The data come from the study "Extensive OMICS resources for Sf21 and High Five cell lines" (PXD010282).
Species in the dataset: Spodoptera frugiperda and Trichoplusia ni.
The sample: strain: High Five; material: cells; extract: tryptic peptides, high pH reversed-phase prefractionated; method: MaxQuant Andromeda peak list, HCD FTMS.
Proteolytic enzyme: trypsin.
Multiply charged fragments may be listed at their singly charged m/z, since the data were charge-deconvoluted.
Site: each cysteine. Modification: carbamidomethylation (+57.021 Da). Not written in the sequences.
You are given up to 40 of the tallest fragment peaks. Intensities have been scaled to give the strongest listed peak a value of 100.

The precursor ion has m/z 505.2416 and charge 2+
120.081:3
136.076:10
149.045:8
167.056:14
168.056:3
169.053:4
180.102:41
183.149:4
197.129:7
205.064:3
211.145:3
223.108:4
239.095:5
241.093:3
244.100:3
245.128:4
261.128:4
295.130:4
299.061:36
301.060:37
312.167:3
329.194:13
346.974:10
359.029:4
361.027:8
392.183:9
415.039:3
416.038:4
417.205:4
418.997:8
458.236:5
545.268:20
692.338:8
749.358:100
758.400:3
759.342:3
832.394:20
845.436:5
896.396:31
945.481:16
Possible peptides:
#1 IM[+15.9949]GFSEGPR	high, 99%
Mods: oxidation on M2; Precursor error: -1.2 ppm; Intensity explained: 45%; Taxon: Trichoplusia ni; Order not fixed by the main ion series: G7-R9
What each peak is: 749.358 y7 | 896.396 y8 | 545.268 y5 | 832.394 y8-CH4SO | 329.194 y3 | 692.338 y6 | 197.129 b2-CH4SO | 458.236 y4 | 261.128 b2 | 312.167 y3-NH3 | 120.081 imm. F